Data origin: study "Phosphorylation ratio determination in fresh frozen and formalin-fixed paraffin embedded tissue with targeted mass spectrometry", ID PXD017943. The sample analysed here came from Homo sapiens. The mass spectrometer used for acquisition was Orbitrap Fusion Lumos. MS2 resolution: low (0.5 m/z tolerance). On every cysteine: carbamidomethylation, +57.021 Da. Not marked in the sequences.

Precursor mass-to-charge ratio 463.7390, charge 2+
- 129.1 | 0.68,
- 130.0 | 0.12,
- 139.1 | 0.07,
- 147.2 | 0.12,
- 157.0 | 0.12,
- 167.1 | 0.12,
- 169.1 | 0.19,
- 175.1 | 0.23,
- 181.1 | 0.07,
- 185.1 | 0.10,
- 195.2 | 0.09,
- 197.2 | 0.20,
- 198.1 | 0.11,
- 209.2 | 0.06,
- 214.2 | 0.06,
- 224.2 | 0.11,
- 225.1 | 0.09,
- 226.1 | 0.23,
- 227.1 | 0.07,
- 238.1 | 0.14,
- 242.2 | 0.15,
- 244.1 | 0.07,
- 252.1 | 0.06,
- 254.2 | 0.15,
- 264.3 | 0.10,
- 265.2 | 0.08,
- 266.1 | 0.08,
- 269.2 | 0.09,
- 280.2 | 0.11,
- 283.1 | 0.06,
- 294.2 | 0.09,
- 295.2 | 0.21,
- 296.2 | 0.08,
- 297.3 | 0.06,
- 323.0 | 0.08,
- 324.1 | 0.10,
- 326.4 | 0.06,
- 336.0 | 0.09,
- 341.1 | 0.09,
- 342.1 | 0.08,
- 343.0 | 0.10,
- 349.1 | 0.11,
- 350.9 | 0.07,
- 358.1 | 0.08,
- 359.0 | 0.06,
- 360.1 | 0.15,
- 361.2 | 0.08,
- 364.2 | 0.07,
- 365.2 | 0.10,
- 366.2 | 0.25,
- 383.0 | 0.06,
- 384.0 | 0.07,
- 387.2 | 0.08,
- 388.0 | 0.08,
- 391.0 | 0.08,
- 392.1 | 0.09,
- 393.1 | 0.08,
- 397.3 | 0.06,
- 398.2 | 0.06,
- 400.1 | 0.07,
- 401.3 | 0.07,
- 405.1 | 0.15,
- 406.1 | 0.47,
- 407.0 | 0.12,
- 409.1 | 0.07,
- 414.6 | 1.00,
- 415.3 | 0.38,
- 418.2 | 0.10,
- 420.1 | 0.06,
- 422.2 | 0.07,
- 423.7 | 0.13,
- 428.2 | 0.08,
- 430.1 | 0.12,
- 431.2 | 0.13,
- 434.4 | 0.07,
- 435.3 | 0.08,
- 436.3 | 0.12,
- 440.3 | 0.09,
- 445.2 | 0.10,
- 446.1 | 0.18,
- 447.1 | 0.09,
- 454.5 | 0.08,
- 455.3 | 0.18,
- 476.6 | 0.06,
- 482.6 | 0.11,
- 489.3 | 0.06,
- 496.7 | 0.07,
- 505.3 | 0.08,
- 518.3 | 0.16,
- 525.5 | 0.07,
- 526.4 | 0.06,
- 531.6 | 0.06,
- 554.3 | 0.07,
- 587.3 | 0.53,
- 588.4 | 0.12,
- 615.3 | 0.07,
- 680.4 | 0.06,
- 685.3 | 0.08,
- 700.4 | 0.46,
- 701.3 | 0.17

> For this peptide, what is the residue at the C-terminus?
Arginine (R)

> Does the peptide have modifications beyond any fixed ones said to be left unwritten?
Modified: yes (phosphorylation on S3).

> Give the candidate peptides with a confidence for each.
KIS[+79.9663]ITER
Probability: 99%

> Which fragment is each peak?
  175.1 y1+
  214.2 a2+
  224.2 b2-H2O+
  242.2 b2+
  387.2 y3-H2O+
  392.1 b3-NH3+
  405.1 y3+
  409.1 b3+
  414.6 parent-H3PO4++
  518.3 y4+
  587.3 y5-H3PO4+
  588.4 y5-H3PO4+ isotope
  685.3 y5+
  700.4 y6-H3PO4+
  701.3 y6-H3PO4+ isotope

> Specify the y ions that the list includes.
y1, y3, y4 and y5.

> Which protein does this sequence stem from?
KN motif and ankyrin repeat domain-containing protein 2 (KANK2, Q63ZY3), residues 404 to 410.